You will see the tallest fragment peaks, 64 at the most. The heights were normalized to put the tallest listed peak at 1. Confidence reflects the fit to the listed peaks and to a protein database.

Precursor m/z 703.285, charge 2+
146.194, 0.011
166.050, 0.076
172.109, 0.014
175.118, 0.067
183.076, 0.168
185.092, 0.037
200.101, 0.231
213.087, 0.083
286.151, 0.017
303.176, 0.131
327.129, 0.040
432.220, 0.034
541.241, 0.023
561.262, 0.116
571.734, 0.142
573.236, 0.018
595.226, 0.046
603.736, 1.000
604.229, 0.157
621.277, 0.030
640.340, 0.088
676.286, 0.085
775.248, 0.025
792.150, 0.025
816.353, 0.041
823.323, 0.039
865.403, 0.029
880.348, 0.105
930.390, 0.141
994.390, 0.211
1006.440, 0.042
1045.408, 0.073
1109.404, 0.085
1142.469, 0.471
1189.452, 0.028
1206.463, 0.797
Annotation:
175.118 y1 +R
303.176 y2 +Q
432.220 y3 +E
561.262 y4 +E
676.286 y5 +D
823.323 y6 +M(ox)
880.348 y7 +G
994.390 y8 +N
1109.404 y9 +D
1206.463 y10 +P
603.736 y10^2
200.101 b2 +AQ
286.151 y2-NH3
930.390 y8-CH4SO
1045.408 y9-CH4SO
1142.469 y10-CH4SO
1189.452 y10-NH3
571.734 y10-CH4SO^2
595.226 y10-NH3^2
183.076 b2-NH3
172.109 a2
185.092 internal-PD-CO
213.087 internal-PD
327.129 internal-PDN
Proposed peptides: {"AQPDNGM(ox)DEEQR": "firm, 99%"}
Modified residues: oxidation on M7; Cleavages seen: 10 of 11; Residues the ladder does not order: A1-Q2

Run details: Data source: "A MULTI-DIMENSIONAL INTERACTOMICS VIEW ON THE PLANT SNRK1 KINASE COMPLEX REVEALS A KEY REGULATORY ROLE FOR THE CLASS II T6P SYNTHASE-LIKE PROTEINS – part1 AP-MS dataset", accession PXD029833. Source organism: Arabidopsis thaliana. The digesting enzyme was trypsin.